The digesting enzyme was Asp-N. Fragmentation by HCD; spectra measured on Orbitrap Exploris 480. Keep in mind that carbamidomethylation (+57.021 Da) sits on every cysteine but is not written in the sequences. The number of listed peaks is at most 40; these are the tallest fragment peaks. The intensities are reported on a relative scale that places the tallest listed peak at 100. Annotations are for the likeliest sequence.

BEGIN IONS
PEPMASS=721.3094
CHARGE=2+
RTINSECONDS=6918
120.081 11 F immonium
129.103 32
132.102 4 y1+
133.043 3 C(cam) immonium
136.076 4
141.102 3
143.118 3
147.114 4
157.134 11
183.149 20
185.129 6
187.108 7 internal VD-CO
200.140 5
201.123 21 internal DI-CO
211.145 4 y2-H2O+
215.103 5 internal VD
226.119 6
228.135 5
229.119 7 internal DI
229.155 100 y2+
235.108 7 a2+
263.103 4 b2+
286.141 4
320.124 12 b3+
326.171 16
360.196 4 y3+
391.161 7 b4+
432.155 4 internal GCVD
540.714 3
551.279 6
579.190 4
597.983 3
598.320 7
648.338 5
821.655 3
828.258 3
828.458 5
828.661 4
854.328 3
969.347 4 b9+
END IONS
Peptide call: DFGAM[+15.9949]GCVDIMPL
Probability: 0.99
Lower-ranked matches: nothing close
Modifications: oxidation on M5
Molecular formula: C61H96N14O20S3
Calculated monoisotopic mass: 1440.6087 Da
Precursor error: -3.1 ppm
Matched intensity: 55%
Cleavages seen: 7 of 12
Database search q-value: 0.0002
Precursor neutral mass: 1440.604 Da
Order not fixed by the main ion series: D1-F2, M5-D9